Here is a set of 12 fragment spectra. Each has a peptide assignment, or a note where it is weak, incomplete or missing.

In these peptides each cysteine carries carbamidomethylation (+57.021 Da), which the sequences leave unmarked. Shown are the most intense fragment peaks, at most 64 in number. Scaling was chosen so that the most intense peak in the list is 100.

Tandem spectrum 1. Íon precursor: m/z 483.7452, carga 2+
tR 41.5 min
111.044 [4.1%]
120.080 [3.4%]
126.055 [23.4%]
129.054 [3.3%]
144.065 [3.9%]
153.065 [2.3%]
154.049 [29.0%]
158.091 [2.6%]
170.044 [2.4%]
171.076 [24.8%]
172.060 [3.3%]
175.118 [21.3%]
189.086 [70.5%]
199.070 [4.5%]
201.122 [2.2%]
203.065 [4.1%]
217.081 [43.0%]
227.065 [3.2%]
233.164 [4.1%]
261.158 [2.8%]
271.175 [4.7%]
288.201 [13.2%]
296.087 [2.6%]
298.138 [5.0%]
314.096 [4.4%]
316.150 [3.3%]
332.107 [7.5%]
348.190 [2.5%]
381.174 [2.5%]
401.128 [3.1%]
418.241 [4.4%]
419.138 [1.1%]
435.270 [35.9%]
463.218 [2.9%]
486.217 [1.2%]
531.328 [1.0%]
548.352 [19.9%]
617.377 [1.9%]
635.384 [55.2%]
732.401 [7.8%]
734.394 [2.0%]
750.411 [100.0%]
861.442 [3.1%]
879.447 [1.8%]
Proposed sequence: SEDSLFLR [very high]
Formula: C42H67N11O15
Assignments: 120.080 -> imm(F), 158.091 -> y1-NH3, 175.118 -> y1, 189.086 -> a2, 199.070 -> b2-H2O, 201.122 -> int. SL, 203.065 -> int. DS, 217.081 -> b2, 233.164 -> int. LF-CO, 261.158 -> int. LF, 271.175 -> y2-NH3, 288.201 -> y2, 298.138 -> int. DSL-H2O, 314.096 -> b3-H2O, 316.150 -> int. DSL, 332.107 -> b3, 348.190 -> int. SLF, 401.128 -> b4-H2O, 418.241 -> y3-NH3, 419.138 -> b4, 435.270 -> y3, 463.218 -> int. DSLF, 531.328 -> y4-NH3, 548.352 -> y4, 617.377 -> y5-H2O, 635.384 -> y5, 732.401 -> y6-H2O, 750.411 -> y6, 861.442 -> y7-H2O, 879.447 -> y7

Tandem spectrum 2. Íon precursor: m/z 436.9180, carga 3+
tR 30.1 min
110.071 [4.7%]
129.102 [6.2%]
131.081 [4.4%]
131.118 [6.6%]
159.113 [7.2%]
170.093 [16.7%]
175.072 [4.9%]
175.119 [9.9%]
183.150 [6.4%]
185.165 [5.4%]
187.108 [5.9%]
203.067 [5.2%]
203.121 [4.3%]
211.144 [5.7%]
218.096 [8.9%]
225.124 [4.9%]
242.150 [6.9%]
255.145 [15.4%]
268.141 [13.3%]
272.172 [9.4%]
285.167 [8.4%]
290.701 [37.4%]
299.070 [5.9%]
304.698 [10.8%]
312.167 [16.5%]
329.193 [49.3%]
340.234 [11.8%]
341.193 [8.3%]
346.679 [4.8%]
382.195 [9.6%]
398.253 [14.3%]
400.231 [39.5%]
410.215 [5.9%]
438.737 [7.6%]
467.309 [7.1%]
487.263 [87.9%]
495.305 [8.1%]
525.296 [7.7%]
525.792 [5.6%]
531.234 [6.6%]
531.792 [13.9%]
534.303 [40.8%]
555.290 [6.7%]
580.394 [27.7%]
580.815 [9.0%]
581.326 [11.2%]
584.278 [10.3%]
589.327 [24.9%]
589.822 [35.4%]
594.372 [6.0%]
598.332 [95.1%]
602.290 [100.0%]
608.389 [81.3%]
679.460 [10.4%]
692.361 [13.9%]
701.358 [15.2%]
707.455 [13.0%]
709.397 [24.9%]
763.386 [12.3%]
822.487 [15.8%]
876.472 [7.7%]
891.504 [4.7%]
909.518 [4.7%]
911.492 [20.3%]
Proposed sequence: IQRPLVDSAGPR [very high]
Formula: C56H97N19O17
Assignments: 175.072 -> int. DS-CO, 175.119 -> y1, 183.150 -> int. PL-CO, 203.067 -> int. DS, 211.144 -> int. PL, 225.124 -> b2-NH3, 242.150 -> b2, 255.145 -> y2-NH3, 272.172 -> y2, 285.167 -> int. QR, 304.698 -> b5++, 312.167 -> y3-NH3, 329.193 -> y3, 398.253 -> b3, 400.231 -> y4, 467.309 -> a4, 487.263 -> y5, 495.305 -> b4, 525.296 -> y10-H2O++, 525.792 -> y10-NH3++, 534.303 -> y10++, 580.394 -> a5, 584.278 -> y6-H2O, 589.327 -> y11-H2O++, 589.822 -> y11-NH3++, 598.332 -> y11++, 602.290 -> y6, 608.389 -> b5, 679.460 -> a6, 701.358 -> y7, 707.455 -> b6, 822.487 -> b7, 891.504 -> b8-H2O, 909.518 -> b8, 911.492 -> y9

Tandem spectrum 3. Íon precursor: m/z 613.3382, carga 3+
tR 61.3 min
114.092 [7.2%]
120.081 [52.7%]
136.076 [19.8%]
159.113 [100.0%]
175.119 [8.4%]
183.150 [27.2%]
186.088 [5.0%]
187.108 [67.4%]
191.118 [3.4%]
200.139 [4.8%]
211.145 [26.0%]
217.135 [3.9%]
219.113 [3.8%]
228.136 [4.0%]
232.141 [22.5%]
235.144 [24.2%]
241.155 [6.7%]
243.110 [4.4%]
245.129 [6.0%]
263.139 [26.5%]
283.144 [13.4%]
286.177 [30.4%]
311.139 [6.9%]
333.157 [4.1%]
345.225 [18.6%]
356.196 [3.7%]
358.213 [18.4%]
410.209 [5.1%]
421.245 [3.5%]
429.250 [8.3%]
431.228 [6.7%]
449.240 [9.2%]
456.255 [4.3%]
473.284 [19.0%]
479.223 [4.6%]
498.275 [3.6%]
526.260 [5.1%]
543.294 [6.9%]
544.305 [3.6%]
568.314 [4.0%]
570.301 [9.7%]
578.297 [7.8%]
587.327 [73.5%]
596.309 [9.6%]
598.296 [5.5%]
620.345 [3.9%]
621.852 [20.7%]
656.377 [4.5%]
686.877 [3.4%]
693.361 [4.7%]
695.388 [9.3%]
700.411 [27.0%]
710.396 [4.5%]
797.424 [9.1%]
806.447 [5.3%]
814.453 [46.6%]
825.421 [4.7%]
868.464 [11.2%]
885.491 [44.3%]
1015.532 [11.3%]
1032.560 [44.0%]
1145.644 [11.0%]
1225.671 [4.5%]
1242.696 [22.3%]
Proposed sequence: SVVYFPLFANLNQLGR [very high]
Formula: C87H132N22O22
Assignments: 120.081 -> imm(F), 136.076 -> imm(Y), 159.113 -> a2, 175.119 -> y1, 183.150 -> int. PL-CO, 186.088 -> int. AN, 187.108 -> b2, 191.118 -> int. FA-CO, 200.139 -> int. NL-CO, 211.145 -> int. PL, 217.135 -> int. FP-CO, 219.113 -> int. FA, 228.136 -> int. NL, 232.141 -> y2, 235.144 -> int. VY-CO, 243.110 -> int. NQ, 245.129 -> int. FP, 263.139 -> int. VY, 283.144 -> int. YF-CO, 286.177 -> b3, 311.139 -> int. YF, 333.157 -> int. FAN, 345.225 -> y3, 356.196 -> int. LNQ, 358.213 -> int. FPL, 410.209 -> int. VYF, 421.245 -> a4, 429.250 -> int. PLFA, 431.228 -> b4-H2O, 449.240 -> b4, 456.255 -> y4-NH3, 473.284 -> y4, 543.294 -> int. PLFAN, 568.314 -> a5, 570.301 -> y5-NH3, 578.297 -> b5-H2O, 587.327 -> y5, 596.309 -> b5, 621.852 -> y11++, 656.377 -> int. PLFANL, 686.877 -> y12-NH3++, 693.361 -> b6, 695.388 -> y12++, 700.411 -> y6, 797.424 -> y7-NH3, 806.447 -> b7, 814.453 -> y7, 868.464 -> y8-NH3, 885.491 -> y8, 1015.532 -> y9-NH3, 1032.560 -> y9, 1145.644 -> y10, 1225.671 -> y11-NH3, 1242.696 -> y11

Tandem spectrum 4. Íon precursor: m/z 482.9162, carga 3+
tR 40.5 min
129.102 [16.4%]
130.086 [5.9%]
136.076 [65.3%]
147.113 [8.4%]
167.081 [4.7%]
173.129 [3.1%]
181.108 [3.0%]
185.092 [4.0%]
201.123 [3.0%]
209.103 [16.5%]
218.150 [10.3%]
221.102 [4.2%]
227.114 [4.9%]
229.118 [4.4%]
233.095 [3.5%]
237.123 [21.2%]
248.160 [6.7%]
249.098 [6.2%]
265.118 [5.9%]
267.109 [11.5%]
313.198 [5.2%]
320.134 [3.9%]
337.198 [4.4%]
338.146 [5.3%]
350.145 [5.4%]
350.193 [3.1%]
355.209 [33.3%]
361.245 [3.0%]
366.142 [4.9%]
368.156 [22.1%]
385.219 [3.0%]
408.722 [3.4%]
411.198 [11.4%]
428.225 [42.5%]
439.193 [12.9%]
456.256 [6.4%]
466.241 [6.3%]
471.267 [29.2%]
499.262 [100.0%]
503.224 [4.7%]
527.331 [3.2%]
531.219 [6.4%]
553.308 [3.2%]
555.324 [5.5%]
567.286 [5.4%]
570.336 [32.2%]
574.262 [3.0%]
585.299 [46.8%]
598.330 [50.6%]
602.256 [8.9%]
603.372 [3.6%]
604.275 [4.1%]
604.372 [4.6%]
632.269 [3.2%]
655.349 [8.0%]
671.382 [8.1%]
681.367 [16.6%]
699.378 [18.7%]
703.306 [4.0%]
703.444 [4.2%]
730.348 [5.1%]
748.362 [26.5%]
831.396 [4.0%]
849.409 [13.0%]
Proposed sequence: (carb)-IRDAVTYTEHAK [very high]
Formula: C62H99N19O21
Assignments: 129.102 -> a1, 130.086 -> y1-NH3, 136.076 -> imm(Y), 147.113 -> y1, 181.108 -> int. HA-CO, 201.123 -> y2-NH3, 209.103 -> int. HA, 218.150 -> y2, 237.123 -> int. TY-CO, 249.098 -> int. EH-H2O, 265.118 -> int. TY, 267.109 -> int. EH, 313.198 -> b2, 320.134 -> int. EHA-H2O, 337.198 -> y3-H2O, 338.146 -> int. EHA, 350.145 -> int. TEH-H2O, 350.193 -> b6++, 355.209 -> y3, 368.156 -> int. TEH, 411.198 -> b3-NH3, 428.225 -> b3, 439.193 -> int. TEHA, 466.241 -> y4-H2O, 471.267 -> a4, 499.262 -> b4, 531.219 -> int. YTEH, 567.286 -> y5-H2O, 570.336 -> a5, 585.299 -> y5, 598.330 -> b5, 671.382 -> a6, 681.367 -> b6-H2O, 699.378 -> b6, 730.348 -> y6-H2O, 748.362 -> y6, 831.396 -> y7-H2O, 849.409 -> y7

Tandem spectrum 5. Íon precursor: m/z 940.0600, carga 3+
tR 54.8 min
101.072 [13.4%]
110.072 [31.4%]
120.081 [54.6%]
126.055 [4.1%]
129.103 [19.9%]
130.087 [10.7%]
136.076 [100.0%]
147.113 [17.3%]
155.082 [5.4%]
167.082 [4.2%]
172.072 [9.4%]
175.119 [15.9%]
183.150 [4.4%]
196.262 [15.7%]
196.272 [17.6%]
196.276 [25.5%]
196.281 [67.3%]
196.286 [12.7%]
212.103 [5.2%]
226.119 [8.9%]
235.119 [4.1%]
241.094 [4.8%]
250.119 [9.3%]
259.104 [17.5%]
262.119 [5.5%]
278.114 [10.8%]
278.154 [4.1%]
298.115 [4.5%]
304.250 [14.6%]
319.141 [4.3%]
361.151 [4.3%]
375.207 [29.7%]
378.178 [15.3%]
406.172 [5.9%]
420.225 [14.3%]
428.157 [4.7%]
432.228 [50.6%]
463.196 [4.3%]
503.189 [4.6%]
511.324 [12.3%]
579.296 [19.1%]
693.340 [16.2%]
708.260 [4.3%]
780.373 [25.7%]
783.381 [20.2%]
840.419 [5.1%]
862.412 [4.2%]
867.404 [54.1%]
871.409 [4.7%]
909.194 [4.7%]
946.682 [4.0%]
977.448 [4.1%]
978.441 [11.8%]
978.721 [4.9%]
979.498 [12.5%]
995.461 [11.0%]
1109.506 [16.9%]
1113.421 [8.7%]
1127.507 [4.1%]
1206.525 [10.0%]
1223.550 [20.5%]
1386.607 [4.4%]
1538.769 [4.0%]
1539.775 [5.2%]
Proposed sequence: GSNFGGGGSYNDFGNYNNQSSNFGPMK picked at isotope +1 [low] or GSNFGGGGSYNDFGN(deam)YNNQSSNFGPMK [very low]
Either deamidation, or the instrument picked a heavier isotope.
Assignments for the leading candidate: 101.072 -> imm(Q), 120.081 -> imm(F), 129.103 -> y1-H2O, 130.087 -> y1-NH3, 136.076 -> imm(Y), 147.113 -> y1, 155.082 -> int. GP, 172.072 -> int. GN, 241.094 -> b3-H2O, 250.119 -> int. YN-CO, 259.104 -> b3, 262.119 -> int. NF, 278.114 -> int. YN, 278.154 -> y2, 319.141 -> int. NFG, 375.207 -> y3, 378.178 -> a4, 406.172 -> b4, 432.228 -> y4, 463.196 -> b5, 503.189 -> b6-NH3, 579.296 -> y5, 693.340 -> y6, 780.373 -> y7, 867.404 -> y8, 977.448 -> y9-H2O, 978.441 -> y9-NH3, 995.461 -> y9, 1109.506 -> y10, 1113.421 -> b12, 1223.550 -> y11, 1386.607 -> y12

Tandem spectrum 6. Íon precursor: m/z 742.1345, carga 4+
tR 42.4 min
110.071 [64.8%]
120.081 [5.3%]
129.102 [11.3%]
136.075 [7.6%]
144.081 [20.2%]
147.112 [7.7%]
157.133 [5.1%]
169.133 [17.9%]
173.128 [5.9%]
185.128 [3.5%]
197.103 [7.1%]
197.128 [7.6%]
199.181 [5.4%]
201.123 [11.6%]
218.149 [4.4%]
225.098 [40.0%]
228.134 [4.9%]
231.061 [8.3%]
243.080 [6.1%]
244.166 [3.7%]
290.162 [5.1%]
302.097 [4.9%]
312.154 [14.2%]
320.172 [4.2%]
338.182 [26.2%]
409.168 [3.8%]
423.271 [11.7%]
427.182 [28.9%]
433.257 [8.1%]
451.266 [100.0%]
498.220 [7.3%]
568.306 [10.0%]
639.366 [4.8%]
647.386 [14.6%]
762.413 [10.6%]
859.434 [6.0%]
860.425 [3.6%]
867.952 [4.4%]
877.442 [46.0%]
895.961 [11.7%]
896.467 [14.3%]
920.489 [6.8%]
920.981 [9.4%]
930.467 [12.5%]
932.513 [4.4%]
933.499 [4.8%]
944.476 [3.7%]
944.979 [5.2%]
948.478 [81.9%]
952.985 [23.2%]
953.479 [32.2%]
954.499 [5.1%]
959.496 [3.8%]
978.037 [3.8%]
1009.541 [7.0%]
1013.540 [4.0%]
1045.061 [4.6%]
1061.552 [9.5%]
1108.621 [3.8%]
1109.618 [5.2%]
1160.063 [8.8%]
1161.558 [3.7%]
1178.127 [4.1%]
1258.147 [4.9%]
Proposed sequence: HSLLPVDDAINGLSEEQRQLRQTM(ox)AK [high]
Formula: C124H209N39O43S
Assignments: 110.071 -> imm(H), 129.102 -> y1-H2O, 147.112 -> y1, 157.133 -> int. AI-CO, 169.133 -> int. PV-CO, 185.128 -> int. AI, 197.103 -> a2, 197.128 -> int. PV, 201.123 -> y2-NH3, 218.149 -> y2, 225.098 -> b2, 228.134 -> int. IN, 231.061 -> int. DD, 302.097 -> int. DDA, 312.154 -> int. PVD, 320.172 -> b3-H2O, 338.182 -> b3, 423.271 -> a4, 427.182 -> int. PVDD, 433.257 -> b4-H2O, 451.266 -> b4, 498.220 -> int. PVDDA, 647.386 -> b6, 762.413 -> b7, 859.434 -> b8-H2O, 877.442 -> b8, 895.961 -> y15++, 896.467 -> y15++ isotope, 920.489 -> a9, 920.981 -> y16-CH4SO++, 930.467 -> b9-H2O, 944.476 -> y16-NH3++, 944.979 -> y16-NH3++ isotope, 948.478 -> b9, 952.985 -> y16++, 953.479 -> y16++ isotope, 1061.552 -> b10, 1160.063 -> y20++

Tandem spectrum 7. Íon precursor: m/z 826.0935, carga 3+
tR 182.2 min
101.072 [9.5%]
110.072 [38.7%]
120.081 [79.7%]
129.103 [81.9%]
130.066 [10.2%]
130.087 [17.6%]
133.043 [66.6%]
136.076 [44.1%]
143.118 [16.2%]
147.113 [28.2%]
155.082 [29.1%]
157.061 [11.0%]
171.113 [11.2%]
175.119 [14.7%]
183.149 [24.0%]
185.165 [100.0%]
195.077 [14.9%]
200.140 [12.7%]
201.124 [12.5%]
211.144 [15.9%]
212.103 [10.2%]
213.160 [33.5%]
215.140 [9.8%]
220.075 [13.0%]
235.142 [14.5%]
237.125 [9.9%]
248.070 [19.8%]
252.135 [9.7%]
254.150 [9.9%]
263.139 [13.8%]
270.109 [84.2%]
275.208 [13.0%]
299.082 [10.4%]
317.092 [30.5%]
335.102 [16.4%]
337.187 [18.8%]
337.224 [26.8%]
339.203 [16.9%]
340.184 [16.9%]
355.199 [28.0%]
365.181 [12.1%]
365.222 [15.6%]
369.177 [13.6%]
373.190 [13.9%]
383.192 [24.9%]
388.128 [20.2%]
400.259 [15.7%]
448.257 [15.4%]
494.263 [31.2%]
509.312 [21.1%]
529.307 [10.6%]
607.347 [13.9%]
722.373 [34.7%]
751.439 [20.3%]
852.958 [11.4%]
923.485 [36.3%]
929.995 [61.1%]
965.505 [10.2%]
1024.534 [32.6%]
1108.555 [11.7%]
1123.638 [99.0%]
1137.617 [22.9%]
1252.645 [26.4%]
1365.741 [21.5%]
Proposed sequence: LVCSSAPGPLELDLTGDLESFKK [very high]
Formula: C109H178N26O37S
Assignments: 120.081 -> imm(F), 129.103 -> y1-H2O, 130.087 -> y1-NH3, 133.043 -> imm(C(cam)), 147.113 -> y1, 185.165 -> a2, 213.160 -> b2, 252.135 -> int. PGP, 275.208 -> y2, 317.092 -> int. CSS-H2O, 335.102 -> int. CSS, 365.222 -> int. PGPL, 373.190 -> b3, 494.263 -> int. PGPLE, 509.312 -> y4, 607.347 -> int. PGPLEL, 751.439 -> y6, 852.958 -> y15++, 923.485 -> y8, 929.995 -> y17++, 965.505 -> y18++, 1024.534 -> y9, 1137.617 -> y10, 1252.645 -> y11, 1365.741 -> y12

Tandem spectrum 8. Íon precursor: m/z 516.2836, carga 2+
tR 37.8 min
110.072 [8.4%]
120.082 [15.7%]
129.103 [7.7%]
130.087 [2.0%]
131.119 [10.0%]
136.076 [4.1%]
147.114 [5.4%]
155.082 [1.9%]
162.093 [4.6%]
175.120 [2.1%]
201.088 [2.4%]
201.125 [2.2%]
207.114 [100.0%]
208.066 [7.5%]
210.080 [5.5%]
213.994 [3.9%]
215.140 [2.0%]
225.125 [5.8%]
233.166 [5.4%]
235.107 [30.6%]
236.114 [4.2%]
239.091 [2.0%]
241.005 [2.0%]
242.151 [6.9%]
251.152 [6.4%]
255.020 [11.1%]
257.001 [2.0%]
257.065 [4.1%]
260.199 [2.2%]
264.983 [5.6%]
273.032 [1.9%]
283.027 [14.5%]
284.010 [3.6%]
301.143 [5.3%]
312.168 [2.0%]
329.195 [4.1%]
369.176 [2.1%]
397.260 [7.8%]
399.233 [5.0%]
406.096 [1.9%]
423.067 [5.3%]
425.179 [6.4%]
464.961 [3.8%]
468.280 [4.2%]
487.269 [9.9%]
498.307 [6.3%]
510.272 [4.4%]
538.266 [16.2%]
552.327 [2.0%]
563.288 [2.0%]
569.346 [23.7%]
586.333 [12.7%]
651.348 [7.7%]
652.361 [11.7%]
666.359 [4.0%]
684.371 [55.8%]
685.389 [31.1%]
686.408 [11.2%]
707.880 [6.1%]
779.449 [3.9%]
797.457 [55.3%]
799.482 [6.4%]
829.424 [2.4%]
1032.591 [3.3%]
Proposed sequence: SFIN(deam)ATHLK [very high]
Formula: C47H74N12O14
Assignments: 110.072 -> imm(H), 120.082 -> imm(F), 129.103 -> y1-H2O, 130.087 -> y1-NH3, 147.114 -> y1, 207.114 -> a2, 235.107 -> b2, 236.114 -> b2 isotope, 251.152 -> int. HL, 260.199 -> y2, 397.260 -> y3, 399.233 -> y7++, 425.179 -> int. N(deam)ATH, 498.307 -> y4, 569.346 -> y5, 666.359 -> y6-H2O, 684.371 -> y6, 779.449 -> y7-H2O, 797.457 -> y7

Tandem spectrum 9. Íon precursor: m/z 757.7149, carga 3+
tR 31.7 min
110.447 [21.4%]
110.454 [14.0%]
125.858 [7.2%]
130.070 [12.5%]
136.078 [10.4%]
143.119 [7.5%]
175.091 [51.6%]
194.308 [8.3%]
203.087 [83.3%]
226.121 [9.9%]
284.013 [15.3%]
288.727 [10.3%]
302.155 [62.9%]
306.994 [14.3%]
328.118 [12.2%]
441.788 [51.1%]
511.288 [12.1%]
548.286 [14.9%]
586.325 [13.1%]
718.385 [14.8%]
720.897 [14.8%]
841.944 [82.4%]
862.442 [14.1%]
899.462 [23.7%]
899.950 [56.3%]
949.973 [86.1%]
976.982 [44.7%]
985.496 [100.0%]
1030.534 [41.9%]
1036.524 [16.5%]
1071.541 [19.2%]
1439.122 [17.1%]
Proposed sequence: MAVATDGGERPGVPAGSGLSASQR [high]
Formula: C92H155N31O34S
Assignments: 175.091 -> a2, 203.087 -> b2, 226.121 -> int. PAG, 302.155 -> b3, 548.286 -> y5, 718.385 -> y7, 841.944 -> y18++, 862.442 -> y9, 899.462 -> y19++, 949.973 -> y20++, 976.982 -> y21-NH3++, 985.496 -> y21++, 1030.534 -> y11

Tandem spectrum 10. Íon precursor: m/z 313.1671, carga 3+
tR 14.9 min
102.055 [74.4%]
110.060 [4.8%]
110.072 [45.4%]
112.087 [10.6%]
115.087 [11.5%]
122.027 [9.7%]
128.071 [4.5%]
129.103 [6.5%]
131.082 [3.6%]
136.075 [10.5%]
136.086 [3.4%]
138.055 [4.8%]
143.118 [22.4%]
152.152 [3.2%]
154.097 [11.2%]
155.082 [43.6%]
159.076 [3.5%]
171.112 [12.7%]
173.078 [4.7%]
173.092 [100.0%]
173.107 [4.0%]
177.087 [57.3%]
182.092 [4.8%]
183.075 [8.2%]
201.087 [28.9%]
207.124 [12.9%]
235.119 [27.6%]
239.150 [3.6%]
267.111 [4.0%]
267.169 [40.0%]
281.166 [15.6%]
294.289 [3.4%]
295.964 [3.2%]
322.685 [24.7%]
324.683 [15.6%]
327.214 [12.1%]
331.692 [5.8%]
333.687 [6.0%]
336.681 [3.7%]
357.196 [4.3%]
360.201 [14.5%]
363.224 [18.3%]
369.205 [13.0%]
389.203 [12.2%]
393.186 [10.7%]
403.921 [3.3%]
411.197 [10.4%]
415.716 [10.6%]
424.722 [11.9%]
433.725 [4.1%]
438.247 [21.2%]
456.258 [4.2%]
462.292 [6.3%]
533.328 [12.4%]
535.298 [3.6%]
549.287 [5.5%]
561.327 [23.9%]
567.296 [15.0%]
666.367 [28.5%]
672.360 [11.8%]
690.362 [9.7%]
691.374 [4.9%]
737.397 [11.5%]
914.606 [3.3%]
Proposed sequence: AEAVRPHSA [very high]
Formula: C39H64N14O13
Assignments: 102.055 -> imm(E), 110.072 -> imm(H), 112.087 -> imm(R-NH3), 143.118 -> int. AV-CO, 159.076 -> y2-H2O, 171.112 -> int. AV, 173.092 -> a2, 177.087 -> y2, 183.075 -> b2-H2O, 201.087 -> b2, 207.124 -> int. PH-CO, 235.119 -> int. PH, 324.683 -> y6-H2O++, 327.214 -> int. AVR, 333.687 -> y6++, 360.201 -> y7-H2O++, 369.205 -> y7++, 393.186 -> y4-H2O, 411.197 -> y4, 415.716 -> b8-H2O++, 424.722 -> b8++, 433.725 -> y8++, 456.258 -> int. EAVR, 549.287 -> y5-H2O, 567.296 -> y5, 666.367 -> y6, 737.397 -> y7

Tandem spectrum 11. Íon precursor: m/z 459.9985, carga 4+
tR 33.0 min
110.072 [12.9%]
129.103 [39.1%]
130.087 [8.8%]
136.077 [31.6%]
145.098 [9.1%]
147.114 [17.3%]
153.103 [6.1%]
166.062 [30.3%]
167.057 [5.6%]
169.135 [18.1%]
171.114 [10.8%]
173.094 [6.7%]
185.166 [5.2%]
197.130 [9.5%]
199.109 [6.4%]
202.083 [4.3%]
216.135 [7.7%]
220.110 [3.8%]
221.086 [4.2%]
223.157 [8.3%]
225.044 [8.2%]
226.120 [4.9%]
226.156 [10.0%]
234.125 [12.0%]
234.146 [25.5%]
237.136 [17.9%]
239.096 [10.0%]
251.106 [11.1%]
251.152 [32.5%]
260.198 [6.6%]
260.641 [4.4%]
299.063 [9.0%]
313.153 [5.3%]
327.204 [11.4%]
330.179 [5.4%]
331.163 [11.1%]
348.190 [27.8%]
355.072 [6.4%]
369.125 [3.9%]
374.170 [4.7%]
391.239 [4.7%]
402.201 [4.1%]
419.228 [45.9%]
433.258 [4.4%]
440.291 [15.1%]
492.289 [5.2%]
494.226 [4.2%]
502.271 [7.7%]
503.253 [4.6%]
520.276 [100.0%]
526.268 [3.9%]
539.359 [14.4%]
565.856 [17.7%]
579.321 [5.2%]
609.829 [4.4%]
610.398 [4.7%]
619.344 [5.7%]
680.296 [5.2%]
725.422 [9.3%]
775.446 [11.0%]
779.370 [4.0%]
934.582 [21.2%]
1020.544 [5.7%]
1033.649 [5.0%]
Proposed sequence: TPKIVADKDYSVTANSK [very high]
Formula: C80H133N21O28
Assignments: 129.103 -> y1-H2O, 130.087 -> y1-NH3, 136.077 -> imm(Y), 145.098 -> int. TA-CO, 147.114 -> y1, 171.114 -> a2, 173.094 -> int. TA, 199.109 -> b2, 202.083 -> int. NS, 216.135 -> y2-H2O, 226.156 -> int. PK, 234.146 -> y2, 251.106 -> int. YS, 260.641 -> y5++, 327.204 -> b3, 330.179 -> y3-H2O, 331.163 -> y3-NH3, 348.190 -> y3, 374.170 -> int. TANS, 402.201 -> y4-NH3, 419.228 -> y4, 440.291 -> b4, 494.226 -> int. KDYS, 502.271 -> y5-H2O, 503.253 -> y5-NH3, 520.276 -> y5, 539.359 -> b5, 579.321 -> y16+++, 609.829 -> b11++, 610.398 -> b6, 619.344 -> y6, 725.422 -> b7

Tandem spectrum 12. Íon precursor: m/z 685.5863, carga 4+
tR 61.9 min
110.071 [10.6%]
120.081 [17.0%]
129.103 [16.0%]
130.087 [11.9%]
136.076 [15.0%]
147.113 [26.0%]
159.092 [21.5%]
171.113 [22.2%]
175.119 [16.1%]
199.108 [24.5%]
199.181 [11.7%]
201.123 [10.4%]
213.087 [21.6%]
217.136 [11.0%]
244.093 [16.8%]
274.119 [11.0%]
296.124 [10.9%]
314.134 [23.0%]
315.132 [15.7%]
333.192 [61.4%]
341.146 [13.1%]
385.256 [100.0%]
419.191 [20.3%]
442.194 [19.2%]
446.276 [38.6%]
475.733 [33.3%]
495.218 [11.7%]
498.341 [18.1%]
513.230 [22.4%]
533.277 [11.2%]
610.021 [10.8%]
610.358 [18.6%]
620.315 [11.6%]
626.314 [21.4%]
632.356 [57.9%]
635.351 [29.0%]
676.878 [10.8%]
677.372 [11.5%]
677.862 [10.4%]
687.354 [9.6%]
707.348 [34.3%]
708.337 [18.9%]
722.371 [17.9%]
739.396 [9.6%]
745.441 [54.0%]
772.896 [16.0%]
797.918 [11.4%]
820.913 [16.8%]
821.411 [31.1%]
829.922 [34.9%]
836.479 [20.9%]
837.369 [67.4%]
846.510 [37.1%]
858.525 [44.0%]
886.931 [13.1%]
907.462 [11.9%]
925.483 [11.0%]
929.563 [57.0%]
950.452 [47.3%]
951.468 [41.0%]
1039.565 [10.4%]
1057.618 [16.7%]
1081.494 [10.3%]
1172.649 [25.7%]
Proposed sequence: PAHETTAELMNTAEM(ox)FLSNHIPLR [high]
Formula: C118H187N33O38S2
Assignments: 110.071 -> imm(H), 120.081 -> imm(F), 175.119 -> y1, 385.256 -> y3, 419.191 -> b8++, 475.733 -> b9++, 498.341 -> y4, 677.862 -> y11-H2O++, 708.337 -> b7, 722.371 -> y12++, 772.896 -> y13++, 797.918 -> y14-CH4SO++, 820.913 -> y14-H2O++, 821.411 -> y14-NH3++, 829.922 -> y14++, 836.479 -> y7, 837.369 -> b8, 886.931 -> y15-NH3++, 950.452 -> b9, 1081.494 -> b10

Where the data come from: Origin (species): Homo sapiens. Fragmentation used: HCD.